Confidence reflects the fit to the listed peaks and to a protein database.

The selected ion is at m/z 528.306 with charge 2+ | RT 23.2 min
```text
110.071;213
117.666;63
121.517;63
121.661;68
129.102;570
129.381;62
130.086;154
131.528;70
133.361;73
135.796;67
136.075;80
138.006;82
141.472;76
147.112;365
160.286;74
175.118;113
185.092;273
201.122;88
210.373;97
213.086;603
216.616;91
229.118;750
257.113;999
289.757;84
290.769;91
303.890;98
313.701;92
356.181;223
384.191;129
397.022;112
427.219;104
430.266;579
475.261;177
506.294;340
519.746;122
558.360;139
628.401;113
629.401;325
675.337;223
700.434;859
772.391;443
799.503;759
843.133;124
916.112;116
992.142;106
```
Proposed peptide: (+26)-TEVAAKPSVK (prob. 0.80)
Fragment annotation:
```text
110.071;213 unassigned
117.666;63 unassigned
121.517;63 unassigned
121.661;68 unassigned
129.102;570 y1-H2O
129.381;62 unassigned
130.086;154 y1-NH3
131.528;70 unassigned
133.361;73 unassigned
135.796;67 unassigned
136.075;80 unassigned
138.006;82 unassigned
141.472;76 unassigned
147.112;365 y1
160.286;74 unassigned
175.118;113 unassigned
185.092;273 internal PS
201.122;88 unassigned
210.373;97 unassigned
213.086;603 unassigned
216.616;91 unassigned
229.118;750 a2
257.113;999 b2
289.757;84 unassigned
290.769;91 unassigned
303.890;98 unassigned
313.701;92 unassigned
356.181;223 b3
384.191;129 unassigned
397.022;112 unassigned
427.219;104 b4
430.266;579 y4
475.261;177 unassigned
506.294;340 unassigned
519.746;122 unassigned
558.360;139 y5
628.401;113 unassigned
629.401;325 y6
675.337;223 unassigned
700.434;859 y7
772.391;443 unassigned
799.503;759 y8
843.133;124 unassigned
916.112;116 unassigned
992.142;106 unassigned
```

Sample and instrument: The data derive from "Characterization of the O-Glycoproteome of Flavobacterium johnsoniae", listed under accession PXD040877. The sample originates from Flavobacterium johnsoniae UW101. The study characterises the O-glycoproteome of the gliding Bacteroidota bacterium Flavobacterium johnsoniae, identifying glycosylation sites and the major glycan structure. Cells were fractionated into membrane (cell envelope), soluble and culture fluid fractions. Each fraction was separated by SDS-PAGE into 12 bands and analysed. The sample: strain: UW101; extract: SDS-PAGE gel bands, trypsin digest. The protease here was trypsin. Source instrument: Orbitrap Fusion Lumos.